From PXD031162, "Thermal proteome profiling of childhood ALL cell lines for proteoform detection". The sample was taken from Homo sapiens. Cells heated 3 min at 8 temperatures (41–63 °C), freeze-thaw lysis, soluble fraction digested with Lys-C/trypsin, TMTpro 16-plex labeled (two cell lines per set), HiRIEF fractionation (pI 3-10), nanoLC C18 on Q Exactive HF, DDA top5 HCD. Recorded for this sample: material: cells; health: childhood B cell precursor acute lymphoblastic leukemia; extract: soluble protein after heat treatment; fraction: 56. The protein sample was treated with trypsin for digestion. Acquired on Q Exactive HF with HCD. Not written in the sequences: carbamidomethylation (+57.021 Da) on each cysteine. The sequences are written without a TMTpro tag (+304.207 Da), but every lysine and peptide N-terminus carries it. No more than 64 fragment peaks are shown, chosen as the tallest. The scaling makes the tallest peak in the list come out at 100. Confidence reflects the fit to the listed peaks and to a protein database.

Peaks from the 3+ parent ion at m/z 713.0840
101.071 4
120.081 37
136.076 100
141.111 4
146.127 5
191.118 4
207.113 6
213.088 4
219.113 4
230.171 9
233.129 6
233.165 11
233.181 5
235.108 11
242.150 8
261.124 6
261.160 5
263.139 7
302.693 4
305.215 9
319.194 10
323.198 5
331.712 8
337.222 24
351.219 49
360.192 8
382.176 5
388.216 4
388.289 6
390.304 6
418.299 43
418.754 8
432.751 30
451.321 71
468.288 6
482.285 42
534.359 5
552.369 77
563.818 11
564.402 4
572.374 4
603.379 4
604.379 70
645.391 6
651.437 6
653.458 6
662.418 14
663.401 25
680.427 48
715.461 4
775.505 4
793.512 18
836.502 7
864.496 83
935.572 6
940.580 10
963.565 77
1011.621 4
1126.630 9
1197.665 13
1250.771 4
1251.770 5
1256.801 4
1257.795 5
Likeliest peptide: IWPYVYAFLQTK (prob. 0.99)
Modified residues: only the fixed ones; Elemental formula: C94[13C]14H159N17[15N]4O23; Calculated monoisotopic mass: 2136.2269 Da; Share of listed intensity explained: 75%; Bond coverage: 10 of 11; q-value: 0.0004; Protein match: GTP:AMP phosphotransferase AK3, mitochondrial (AK3, Q9UIJ7); Position in protein: 204-215; Order taken from the database: P3-Y4
Labelled peaks: 101.07 imm(Q); 120.08 imm(F); 136.08 imm(Y); 191.12 int AF-CO; 207.11 int YA-CO; 219.11 int AF; 233.13 int PY-CO; 233.17 int FL-CO; 235.11 int YA; 242.15 int LQ; 261.12 int PY; 261.16 int FL; 263.14 int YV; 305.22 tag ion; 331.71 y3-H2O²⁺; 360.19 int PYV; 382.18 int YAF; 390.30 a1; 418.30 b1; 451.32 y1; 534.36 y2-H2O; 552.37 y2; 604.38 b2; 662.42 y3-H2O; 663.40 y3-NH3; 680.43 y3; 775.51 y4-H2O; 793.51 y4; 836.50 a4; 864.50 b4; 935.57 a5; 940.58 y5; 963.57 b5; 1011.62 y6; 1126.63 b6; 1197.67 b7